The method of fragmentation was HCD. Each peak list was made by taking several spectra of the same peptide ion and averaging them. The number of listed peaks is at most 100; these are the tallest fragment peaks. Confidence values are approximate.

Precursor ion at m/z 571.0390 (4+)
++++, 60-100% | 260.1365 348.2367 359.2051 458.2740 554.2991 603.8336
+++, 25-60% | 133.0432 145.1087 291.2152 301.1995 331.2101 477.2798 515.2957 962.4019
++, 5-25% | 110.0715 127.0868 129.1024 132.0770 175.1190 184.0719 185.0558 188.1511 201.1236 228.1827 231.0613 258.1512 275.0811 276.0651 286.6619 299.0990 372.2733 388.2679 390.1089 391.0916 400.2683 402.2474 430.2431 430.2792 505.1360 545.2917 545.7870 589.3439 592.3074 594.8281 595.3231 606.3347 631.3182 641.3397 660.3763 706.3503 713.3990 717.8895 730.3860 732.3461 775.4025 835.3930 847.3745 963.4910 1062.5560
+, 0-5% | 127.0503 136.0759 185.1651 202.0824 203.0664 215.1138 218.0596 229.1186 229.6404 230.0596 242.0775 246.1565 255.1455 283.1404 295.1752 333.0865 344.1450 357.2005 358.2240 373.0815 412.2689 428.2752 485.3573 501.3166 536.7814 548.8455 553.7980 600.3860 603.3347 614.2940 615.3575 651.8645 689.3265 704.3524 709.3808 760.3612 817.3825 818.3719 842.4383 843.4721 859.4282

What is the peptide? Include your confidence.
[iTRAQ4plex]-DVVGGC[Carbamidomethyl]DDLVK[iTRAQ4plex]ENDEGK[iTRAQ4plex] (prob. 99%)

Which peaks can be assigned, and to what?
* 133.0432 = immonium C(cam)
* 145.1087 = tag ion
* 201.1236 = internal DL-CO
* 203.0664 = internal DD-CO
* 218.0596 = internal GC[Carbamidomethyl]
* 229.1186 = internal DL
* 231.0613 = internal DD
* 260.1365 = b1
* 275.0811 = internal GGC[Carbamidomethyl]
* 276.0651 = internal C[Carbamidomethyl]D
* 291.2152 = y1
* 331.2101 = a2
* 333.0865 = internal GC[Carbamidomethyl]D
* 344.1450 = internal DDL
* 348.2367 = y2
* 359.2051 = b2
* 372.2733 = internal VK[iTRAQ4plex]
* 390.1089 = internal GGC[Carbamidomethyl]D
* 391.0916 = internal C[Carbamidomethyl]DD
* 402.2474 = internal K[iTRAQ4plex]E
* 430.2792 = a3
* 458.2740 = b3
* 477.2798 = y3
* 485.3573 = internal LVK[iTRAQ4plex]
* 501.3166 = internal VK[iTRAQ4plex]E
* 515.2957 = b4
* 545.2917 = y7-H2O^2+
* 545.7870 = y7-NH3^2+
* 554.2991 = y7^2+
* 592.3074 = y4
* 594.8281 = y8-H2O^2+
* 595.3231 = y8-NH3^2+
* 600.3860 = internal DLVK[iTRAQ4plex]
* 603.8336 = y8^2+
* 615.3575 = internal VK[iTRAQ4plex]EN
* 631.3182 = internal K[iTRAQ4plex]END
* 651.8645 = y9-NH3^2+
* 660.3763 = y9^2+
* 689.3265 = y5-NH3
* 704.3524 = a6
* 706.3503 = y5
* 709.3808 = y10-NH3^2+
* 717.8895 = y10^2+
* 732.3461 = b6
* 775.4025 = y11^2+
* 817.3825 = y6-H2O
* 818.3719 = y6-NH3
* 835.3930 = y6
* 847.3745 = b7
* 962.4019 = b8

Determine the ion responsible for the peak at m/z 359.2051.
The peak at m/z 359.2051 is the ion b2, which here means the first 2 residues (DV), charge 1+.

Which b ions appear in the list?
b1, b2, b3, b4, b6, b7 and b8.

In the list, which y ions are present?
y1, y2, y3, y4, y5, y6, y7, y8, y9, y10 and y11.